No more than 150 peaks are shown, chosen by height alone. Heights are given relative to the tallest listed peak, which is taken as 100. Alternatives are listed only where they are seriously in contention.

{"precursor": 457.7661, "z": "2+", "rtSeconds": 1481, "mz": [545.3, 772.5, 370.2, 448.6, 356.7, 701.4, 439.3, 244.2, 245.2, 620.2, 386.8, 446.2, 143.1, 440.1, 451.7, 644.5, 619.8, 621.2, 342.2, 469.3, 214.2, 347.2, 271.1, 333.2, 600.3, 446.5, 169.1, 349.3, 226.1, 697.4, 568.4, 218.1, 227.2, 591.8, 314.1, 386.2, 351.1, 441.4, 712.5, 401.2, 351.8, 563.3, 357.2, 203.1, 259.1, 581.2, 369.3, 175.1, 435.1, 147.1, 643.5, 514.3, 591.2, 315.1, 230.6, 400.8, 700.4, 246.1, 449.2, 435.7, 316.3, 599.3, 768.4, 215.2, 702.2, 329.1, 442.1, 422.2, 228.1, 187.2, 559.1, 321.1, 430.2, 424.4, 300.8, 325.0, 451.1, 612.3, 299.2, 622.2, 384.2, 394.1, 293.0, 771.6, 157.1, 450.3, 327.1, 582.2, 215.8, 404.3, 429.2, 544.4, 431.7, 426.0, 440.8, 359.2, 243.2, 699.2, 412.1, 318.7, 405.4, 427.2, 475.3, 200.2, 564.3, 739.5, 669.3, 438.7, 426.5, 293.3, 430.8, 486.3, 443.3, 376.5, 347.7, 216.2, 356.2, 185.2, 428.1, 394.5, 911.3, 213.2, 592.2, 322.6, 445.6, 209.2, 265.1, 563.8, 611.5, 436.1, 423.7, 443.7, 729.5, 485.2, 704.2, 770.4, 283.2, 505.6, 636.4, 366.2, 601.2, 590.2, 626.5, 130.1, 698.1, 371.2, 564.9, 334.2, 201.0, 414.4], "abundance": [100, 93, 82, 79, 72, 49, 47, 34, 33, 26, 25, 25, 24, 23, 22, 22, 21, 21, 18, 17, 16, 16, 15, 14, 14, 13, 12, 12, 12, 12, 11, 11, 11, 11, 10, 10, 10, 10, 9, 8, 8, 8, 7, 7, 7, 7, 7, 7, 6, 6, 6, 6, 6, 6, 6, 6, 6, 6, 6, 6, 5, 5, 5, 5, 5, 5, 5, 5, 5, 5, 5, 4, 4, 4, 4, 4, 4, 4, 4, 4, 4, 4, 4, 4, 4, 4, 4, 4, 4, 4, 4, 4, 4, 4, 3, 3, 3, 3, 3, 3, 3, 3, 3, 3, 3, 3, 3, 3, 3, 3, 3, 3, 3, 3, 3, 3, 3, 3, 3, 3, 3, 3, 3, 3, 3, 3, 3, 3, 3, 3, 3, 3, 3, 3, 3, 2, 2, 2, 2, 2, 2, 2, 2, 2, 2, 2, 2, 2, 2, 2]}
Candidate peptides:
- AAAGVVVEAK (secure, 99%)
PTMs: none
Elemental formula: C40H71N11O13
Share of listed intensity explained: 43%
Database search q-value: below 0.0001
Organism: Prymnesium parvum
Measured neutral mass: 913.518 Da
Order not fixed by the main ion series: none
Labelled peaks:
143.1,b2
147.1,y1
214.2,b3
218.1,y2
243.2,a4
271.1,b4
342.2,a5 or y7-H2O++
347.2,y3
351.1,y7++
370.2,b5
371.2,b5 iso1
386.8,y8++
446.2,y4
448.6,p-H2O++
469.3,b6
545.3,y5
568.4,b7
644.5,y6
697.4,b8
701.4,y7
768.4,b9
772.5,y8

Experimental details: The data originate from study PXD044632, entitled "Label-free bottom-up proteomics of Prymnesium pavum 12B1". The sample was prepared from Prymnesium parvum. The sample: strain: 12B1; material: lyophilized cell pellet; extract: tryptic peptides (urea/SDS lysate). Peptides were generated by digestion with trypsin. Fragmentation by CID; spectra measured on Orbitrap Fusion. Fragment masses are of low resolution, good to about 0.5 m/z.